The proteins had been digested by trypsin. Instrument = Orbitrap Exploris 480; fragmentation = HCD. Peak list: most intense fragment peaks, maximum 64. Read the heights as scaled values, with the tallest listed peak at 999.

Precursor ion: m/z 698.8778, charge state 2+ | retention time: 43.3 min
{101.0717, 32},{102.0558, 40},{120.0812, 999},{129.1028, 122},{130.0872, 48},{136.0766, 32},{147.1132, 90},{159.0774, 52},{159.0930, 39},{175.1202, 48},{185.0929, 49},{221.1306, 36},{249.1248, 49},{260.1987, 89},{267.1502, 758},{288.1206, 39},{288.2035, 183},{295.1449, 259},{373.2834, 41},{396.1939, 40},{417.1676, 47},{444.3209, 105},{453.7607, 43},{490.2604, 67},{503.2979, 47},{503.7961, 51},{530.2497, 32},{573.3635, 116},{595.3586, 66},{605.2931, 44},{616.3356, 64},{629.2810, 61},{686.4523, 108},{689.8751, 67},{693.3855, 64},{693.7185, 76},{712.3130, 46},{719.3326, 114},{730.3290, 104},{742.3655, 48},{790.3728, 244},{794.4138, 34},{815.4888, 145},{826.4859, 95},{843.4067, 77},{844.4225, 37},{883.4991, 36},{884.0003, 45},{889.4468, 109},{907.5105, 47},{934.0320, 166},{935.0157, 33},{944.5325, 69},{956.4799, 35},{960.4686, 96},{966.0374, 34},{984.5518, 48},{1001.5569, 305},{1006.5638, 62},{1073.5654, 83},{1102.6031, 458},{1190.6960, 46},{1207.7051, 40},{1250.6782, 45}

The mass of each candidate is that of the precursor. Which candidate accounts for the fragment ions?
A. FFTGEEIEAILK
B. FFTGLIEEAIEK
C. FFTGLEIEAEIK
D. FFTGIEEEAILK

The answer is A.

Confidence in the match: 99%
Peak labels: E immonium 102.0558 | F immonium 120.0812 | y1-H2O 129.1028 | y1-NH3 130.0872 | y1 147.1132 | internal-TG 159.0774 | internal-FT-CO 221.1306 | internal-FT 249.1248 | y2 260.1987 | a2 267.1502 | internal-TGE 288.1206 | b2 295.1449 | y3 373.2834 | b3 396.1939 | y4 444.3209 | y5 573.3635 | y11-H2O^2 616.3356 | y6 686.4523 | precursor-H2O^2 689.8751 | y7 815.4888 | y8 944.5325 | y9 1001.5569 | y10 1102.6031
Another precursor seems to contribute: QTTNPIRLVLAVANDSDIR (3+), giving y1 175.1202 | y2 288.2035 | y5 605.2931 | y6 719.3326 | y7 790.3728 | y8 889.4468 | y10 1073.5654